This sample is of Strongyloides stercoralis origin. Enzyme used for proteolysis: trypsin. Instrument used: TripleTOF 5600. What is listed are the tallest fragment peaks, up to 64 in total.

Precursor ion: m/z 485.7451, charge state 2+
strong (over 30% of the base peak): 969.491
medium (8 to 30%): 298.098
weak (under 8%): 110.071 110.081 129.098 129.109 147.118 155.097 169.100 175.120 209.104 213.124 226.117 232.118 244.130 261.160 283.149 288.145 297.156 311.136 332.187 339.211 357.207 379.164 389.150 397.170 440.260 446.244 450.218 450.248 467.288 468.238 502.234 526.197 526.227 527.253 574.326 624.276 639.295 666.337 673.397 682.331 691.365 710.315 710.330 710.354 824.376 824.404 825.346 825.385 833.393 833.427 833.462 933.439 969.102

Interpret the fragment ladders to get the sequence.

The precursor has m/z 485.7451 and charge 2+, which gives a neutral mass of 969.476 Da.

Stepping through the y ions from the C-terminus, beginning from water plus a proton (19.018):
y2 261.160: +242.142 = a gap (could be E + L/I, or K + N, in either order)
y3 332.187: +71.027 = A
y5 574.326: +242.139 = a gap (could be E + L/I, or K + N, in either order)
y6 673.397: +99.071 = V
y7 833.427: +160.030 = C(+57.02)
MH+ exceeds the last y ion by 137.06, corresponding to H

b ions, from the N-terminus, starting at a proton (1.007):
b2 298.098: +297.091 = a gap (could be C(+57.02) + H, in either order)
b3 397.170: +99.072 = V
b5 639.295: +242.125 = a gap (could be E + L/I, or K + N, in either order)
b6 710.330: +71.035 = A
b7 824.376: +114.046 = N
Last b ion to MH+ minus water: 128.10 = K

Putting the steps together: HC(cam)V[242.125 Da]ANK. This is not a full sequence.

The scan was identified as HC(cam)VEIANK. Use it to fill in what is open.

242.125 = EI (calculated 242.127)
Whole peptide: calculated 969.470 Da, measured 969.476.

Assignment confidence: 0.99
Annotated peaks: 110.07 is H immonium; 244.13 is y2-NH3; 261.16 is y2; 298.10 is b2; 332.19 is y3; 379.16 is b3-H2O; 389.15 is int. C(cam)VE; 397.17 is b3; 502.23 is int. C(cam)VEI; 574.33 is y5; 639.30 is b5; 673.40 is y6; 710.33 is b6; 824.38 is b7; 833.43 is y7